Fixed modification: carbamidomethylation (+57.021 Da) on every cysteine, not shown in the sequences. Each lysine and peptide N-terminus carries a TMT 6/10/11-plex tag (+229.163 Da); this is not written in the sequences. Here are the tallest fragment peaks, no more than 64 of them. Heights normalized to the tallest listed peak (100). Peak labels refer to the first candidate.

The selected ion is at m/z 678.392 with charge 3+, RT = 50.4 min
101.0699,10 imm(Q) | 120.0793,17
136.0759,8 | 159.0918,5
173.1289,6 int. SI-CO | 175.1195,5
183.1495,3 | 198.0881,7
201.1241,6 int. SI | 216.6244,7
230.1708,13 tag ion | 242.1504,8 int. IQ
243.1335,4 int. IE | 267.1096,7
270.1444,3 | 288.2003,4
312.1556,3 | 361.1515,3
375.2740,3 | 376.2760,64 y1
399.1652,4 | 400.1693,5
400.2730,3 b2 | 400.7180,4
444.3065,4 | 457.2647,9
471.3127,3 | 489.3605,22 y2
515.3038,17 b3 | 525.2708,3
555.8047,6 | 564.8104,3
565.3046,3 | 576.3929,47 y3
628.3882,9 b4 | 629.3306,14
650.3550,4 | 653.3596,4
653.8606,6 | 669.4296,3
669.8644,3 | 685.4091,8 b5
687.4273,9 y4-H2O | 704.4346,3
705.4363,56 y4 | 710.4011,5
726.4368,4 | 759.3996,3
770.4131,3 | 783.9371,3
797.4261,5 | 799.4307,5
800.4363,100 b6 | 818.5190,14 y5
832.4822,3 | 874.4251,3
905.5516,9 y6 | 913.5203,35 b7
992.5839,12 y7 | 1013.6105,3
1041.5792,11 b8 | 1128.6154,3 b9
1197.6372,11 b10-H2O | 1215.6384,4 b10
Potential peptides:
1. GIDLGDIQSSIESIK - 99%
PTMs: only the fixed ones | Monoisotopic mass: 2032.1458 Da | Matched intensity: 71% | Bond coverage: 13 of 14 | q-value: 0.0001 | Source protein: Oxysterol-binding protein (Osbpl8, A0A0G2JXN8) | Residues: 845-859 | Organism: Rattus norvegicus

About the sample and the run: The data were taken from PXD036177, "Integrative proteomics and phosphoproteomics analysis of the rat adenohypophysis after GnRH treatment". Source organism: Rattus norvegicus. Sample conditions: material: adenohypophysis; multiplexed conditions: negative control and GnRH (gonadorelin) treated. The digest was prepared with trypsin. Fragment spectra were generated by HCD and measured on Q Exactive HF.